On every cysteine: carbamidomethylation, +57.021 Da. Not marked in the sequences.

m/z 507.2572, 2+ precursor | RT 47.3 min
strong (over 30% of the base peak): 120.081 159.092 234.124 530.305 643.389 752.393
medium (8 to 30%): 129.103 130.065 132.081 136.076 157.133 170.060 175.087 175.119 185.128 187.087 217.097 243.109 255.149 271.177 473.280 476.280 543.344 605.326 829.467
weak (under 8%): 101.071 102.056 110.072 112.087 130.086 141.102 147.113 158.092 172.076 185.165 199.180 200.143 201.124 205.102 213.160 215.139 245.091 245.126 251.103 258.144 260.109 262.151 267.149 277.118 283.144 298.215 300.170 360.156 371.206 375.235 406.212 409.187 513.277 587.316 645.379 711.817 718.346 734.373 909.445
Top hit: NFFETLSR - 99%
PTMs: none
Chemical formula: C46H68N12O14
Precursor mass error: +2.0 ppm
Bonds covered: 6 of 7
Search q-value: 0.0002
Protein: Transcription-repair-coupling factor (mfd, S6A4W2)
Neutral mass: 1012.500 Da
Order taken from the database: N1-F2
Peak labels: 120.081 F immonium; 752.393 y6; 234.124 a2; 175.119 y1; 605.326 y5; 476.280 y4; 158.092 y1-NH3; 587.316 y5-H2O; 375.235 y3; 245.126 y2-NH3; 112.087 R-NH3 immonium; 245.091 b2-NH3; 262.151 y2; 102.056 E immonium; 409.187 b3

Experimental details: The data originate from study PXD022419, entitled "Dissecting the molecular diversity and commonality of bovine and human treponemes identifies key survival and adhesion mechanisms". Recorded for this sample: organism: Treponema pedis; material: cell pellet. The digestion used trypsin. Run on Q Exactive.